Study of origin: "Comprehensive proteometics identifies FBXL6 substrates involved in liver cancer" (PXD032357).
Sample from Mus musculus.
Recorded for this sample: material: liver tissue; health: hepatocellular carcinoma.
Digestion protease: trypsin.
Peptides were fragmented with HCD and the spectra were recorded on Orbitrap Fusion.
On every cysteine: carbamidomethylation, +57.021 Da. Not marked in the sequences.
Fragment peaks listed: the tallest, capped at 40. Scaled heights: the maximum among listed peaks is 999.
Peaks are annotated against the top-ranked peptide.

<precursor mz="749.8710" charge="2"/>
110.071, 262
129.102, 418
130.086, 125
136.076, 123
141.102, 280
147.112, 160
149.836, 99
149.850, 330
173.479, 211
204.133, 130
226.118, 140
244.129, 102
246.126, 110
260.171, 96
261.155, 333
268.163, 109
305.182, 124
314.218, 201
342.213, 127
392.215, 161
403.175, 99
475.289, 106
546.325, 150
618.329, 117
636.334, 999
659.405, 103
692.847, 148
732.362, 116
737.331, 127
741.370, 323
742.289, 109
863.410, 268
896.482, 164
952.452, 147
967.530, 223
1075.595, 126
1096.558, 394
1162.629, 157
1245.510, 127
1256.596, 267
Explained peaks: 147.112 -> y1 +K, 204.133 -> y2 +G, 305.182 -> y3 +T, 392.215 -> y4 +S, 636.334 -> y6 +PF, 896.482 -> y8 +FL, 967.530 -> y9 +A, 1096.558 -> y10 +E, 1256.596 -> y11 +C, 403.175 -> b2 +K[GG]C, 863.410 -> b6, 129.102 -> y1-H2O, 130.086 -> y1-NH3, 618.329 -> y6-H2O, 741.370 -> precursor-NH3^2
Best hit: K[GG]CEAFLPFSTGK [0.99]
Modified residues: a diglycine remnant of ubiquitin on K1
Calculated monoisotopic mass: 1497.7286 Da
Explained intensity: 50%
Backbone bonds with an ion: 9 of 11
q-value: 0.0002
Organism: Mus musculus
Precursor neutral mass: 1497.727 Da